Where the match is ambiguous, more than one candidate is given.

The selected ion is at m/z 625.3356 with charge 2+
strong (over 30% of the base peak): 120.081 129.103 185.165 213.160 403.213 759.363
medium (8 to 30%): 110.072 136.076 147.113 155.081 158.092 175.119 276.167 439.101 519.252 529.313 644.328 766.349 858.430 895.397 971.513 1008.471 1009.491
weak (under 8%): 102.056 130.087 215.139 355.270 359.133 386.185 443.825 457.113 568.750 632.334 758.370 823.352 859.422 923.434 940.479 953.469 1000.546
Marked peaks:
m/z 403.213: y3
m/z 120.081: imm F
m/z 175.119: y1
m/z 1008.471: y8
m/z 766.349: y6
m/z 895.397: y7
m/z 158.092: y1-NH3
m/z 102.056: imm E
m/z 386.185: y3-NH3
m/z 355.270: b3
Sequences that fit:
1. IKIEFTDPMR [98%]
Modifications: none | Elemental formula: C56H92N14O16S | Share of listed intensity explained: 30% | Bond coverage: 5 of 9 | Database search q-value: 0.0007 | From protein: Beta sliding clamp (dnaN, A0A0B7GV75) | Residues the ladder does not order: I1-K2, F5-D7, P8-M9

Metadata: Conditions of this sample: material: cell pellet. Enzyme used for proteolysis: trypsin. Acquisition was done on Q Exactive.